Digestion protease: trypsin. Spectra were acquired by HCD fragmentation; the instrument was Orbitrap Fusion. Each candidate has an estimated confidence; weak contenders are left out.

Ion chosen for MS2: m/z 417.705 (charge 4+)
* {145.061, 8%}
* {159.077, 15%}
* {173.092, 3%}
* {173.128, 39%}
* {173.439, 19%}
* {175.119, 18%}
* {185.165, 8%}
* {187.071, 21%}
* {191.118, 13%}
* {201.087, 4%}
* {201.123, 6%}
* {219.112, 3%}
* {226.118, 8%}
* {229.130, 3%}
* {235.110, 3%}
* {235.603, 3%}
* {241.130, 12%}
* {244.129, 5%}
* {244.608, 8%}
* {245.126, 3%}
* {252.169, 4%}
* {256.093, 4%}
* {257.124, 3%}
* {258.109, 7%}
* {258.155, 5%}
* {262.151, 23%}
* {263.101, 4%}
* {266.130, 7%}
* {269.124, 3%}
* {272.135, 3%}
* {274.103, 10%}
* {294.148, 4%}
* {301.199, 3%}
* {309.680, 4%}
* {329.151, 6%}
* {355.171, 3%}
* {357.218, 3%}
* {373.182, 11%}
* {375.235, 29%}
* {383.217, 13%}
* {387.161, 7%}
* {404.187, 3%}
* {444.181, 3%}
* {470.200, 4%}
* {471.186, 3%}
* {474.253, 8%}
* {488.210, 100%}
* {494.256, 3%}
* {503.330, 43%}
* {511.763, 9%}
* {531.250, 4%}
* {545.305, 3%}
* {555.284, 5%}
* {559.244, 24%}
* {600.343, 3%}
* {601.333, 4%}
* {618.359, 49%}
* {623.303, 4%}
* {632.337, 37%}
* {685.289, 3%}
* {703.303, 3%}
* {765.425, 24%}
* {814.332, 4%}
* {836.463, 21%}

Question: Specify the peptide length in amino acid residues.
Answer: The peptide has 15 residues.

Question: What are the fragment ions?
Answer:
- 488.21: b(4)
- 618.36: y(5)
- 503.33: y(4)
- 173.13: internal IS-CO
- 375.24: y(3)
- 765.43: y(6)
- 559.24: b(5)
- 262.15: y(2)
- 187.07: internal DA
- 836.46: y(7)
- 175.12: y(1)
- 159.08: internal AS
- 383.22: y(6)^2
- 191.12: internal AF-CO
- 241.13: b(2)-NH3
- 373.18: b(3)
- 274.10: internal DAS
- 511.76: y(9)^2
- 244.61: b(4)^2
- 474.25: y(8)-H2O^2
- 145.06: internal SG
- 258.11: internal GEA
- 387.16: internal RDD
- 201.12: internal IS
- 244.13: internal DK
- 555.28: y(10)^2
- 258.16: b(2)
- 309.68: y(5)^2
- 256.09: internal DAS-H2O
- 470.20: b(4)-H2O
- 531.25: a(5)
- 252.17: y(4)^2
- 601.33: y(5)-NH3
- 201.09: internal EA
- 263.10: internal FD
- 814.33: b(8)-H2O
- 219.11: internal AF
- 600.34: y(5)-H2O
- 703.30: b(7)
- 471.19: b(4)-NH3
- 245.13: y(2)-NH3
- 235.11: internal FD-CO
- 173.09: internal EA-CO
- 685.29: b(7)-H2O
- 355.17: b(3)-H2O
- 272.14: internal RD
- 235.60: b(4)-H2O^2

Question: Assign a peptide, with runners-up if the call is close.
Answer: {"TRDDASGEAFDKISR": 0.99}

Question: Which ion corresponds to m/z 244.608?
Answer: The peak at m/z 244.608 comes from b(4)^2, that is, the first 4 residues (TRDD), charge 2+.